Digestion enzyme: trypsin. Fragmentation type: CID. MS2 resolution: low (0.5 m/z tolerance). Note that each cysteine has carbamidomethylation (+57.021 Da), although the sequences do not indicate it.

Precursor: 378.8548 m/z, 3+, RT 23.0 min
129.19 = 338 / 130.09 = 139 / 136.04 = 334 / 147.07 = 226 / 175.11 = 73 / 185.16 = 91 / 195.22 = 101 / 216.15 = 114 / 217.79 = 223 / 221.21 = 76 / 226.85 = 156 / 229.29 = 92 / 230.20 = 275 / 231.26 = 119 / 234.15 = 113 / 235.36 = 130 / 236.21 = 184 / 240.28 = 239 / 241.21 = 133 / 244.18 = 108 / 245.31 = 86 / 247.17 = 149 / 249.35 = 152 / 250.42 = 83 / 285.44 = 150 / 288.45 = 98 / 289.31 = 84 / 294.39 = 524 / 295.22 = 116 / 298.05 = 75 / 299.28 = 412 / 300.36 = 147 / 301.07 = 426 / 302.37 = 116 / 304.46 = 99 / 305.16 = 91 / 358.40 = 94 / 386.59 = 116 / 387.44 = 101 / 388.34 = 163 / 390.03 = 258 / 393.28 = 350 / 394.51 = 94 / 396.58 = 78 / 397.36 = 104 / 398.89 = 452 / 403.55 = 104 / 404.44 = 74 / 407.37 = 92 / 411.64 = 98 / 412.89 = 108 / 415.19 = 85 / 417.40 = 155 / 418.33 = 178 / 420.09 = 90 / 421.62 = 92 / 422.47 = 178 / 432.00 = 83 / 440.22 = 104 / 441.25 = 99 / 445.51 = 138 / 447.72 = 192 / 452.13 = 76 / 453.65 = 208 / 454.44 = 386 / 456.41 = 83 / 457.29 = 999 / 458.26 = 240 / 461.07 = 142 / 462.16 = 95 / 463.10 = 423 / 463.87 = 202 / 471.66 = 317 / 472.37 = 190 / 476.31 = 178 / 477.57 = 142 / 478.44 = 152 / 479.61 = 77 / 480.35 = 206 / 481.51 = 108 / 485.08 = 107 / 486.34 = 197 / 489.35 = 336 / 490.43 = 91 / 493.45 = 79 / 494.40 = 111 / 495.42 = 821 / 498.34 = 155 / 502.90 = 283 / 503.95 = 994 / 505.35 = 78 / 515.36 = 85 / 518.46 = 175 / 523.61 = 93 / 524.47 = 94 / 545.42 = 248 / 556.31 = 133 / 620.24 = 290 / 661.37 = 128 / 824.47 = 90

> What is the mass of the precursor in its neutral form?
1133.543 Da, which is the difference m/z − 1.00728 multiplied by 3.

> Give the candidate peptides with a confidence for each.
1) KKEEYYM(+15.99)K [0.99]

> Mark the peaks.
{"129.19": "b2++ or y1-H2O+", "136.04": "immonium Y", "147.07": "y1+", "229.29": "a2+ or y3++", "294.39": "y2+", "457.29": "y3+", "458.26": "y3+ M+1", "503.95": "y7++", "515.36": "b4+", "620.24": "y4+"}

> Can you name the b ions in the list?
b4.

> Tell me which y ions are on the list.
y1, y2, y3, y4 and y7.

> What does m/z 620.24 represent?
The identity of the m/z 620.24 peak is y4+: the last 4 residues (YYMK), charge 1+.

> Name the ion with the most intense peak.
The peak at m/z 457.29 is the ion y3+, which here means the last 3 residues (YMK), charge 1+.